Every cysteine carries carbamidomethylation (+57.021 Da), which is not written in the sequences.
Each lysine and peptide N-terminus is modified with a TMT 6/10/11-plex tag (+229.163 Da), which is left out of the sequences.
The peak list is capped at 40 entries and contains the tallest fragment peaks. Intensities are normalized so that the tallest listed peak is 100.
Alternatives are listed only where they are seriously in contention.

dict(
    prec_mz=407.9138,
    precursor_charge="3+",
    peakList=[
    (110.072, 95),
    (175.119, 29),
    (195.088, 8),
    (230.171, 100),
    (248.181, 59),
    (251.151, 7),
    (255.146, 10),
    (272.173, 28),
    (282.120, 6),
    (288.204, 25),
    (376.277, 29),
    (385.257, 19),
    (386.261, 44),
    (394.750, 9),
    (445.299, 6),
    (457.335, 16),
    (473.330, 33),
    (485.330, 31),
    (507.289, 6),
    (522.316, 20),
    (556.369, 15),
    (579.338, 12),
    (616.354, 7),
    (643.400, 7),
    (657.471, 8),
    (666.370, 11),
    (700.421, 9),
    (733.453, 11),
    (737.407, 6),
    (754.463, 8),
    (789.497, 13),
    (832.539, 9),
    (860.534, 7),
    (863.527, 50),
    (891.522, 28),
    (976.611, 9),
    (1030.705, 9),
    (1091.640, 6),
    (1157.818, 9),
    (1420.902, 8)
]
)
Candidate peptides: {"VGVASGHLPR": "99%"}
Mods: only the fixed ones
Precursor mass error: +0.3 ppm
Intensity explained: 57%
Organism: Homo sapiens
Order not shown by the fragments: V1-G2
Peak assignments: {"tag ion": 230.171, "H immonium": 110.072, "b2+": 386.261, "b3+": 485.330, "y1+": 175.119, "y2+": 272.173, "y4+": 522.316, "y3+": 385.257, "a3+": 457.335, "b4+": 556.369, "y5+": 579.338, "y6+": 666.370, "y2-NH3+": 255.146, "b6+": 700.421, "int(GH)": 195.088, "b5+": 643.400, "int(HL)": 251.151, "int(SGH)": 282.120, "y7+": 737.407}

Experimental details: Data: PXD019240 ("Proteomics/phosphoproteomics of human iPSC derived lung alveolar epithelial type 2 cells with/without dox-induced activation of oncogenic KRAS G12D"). Organism of origin: Homo sapiens. Sample details: strain: iPSC line with NKX2-1 GFP and SFTPC tdTomato reporters; material: iPSC-derived alveolar epithelial type 2 cells; genotype: doxycycline-inducible KRAS G12D in AAVS1; extract: whole proteome; tmt mix: doxycycline vs vehicle. Proteins were cut into peptides with trypsin. Mass spectrometer used: Q Exactive HF-X. The software merged each recognised isotope cluster into one peak at charge 1.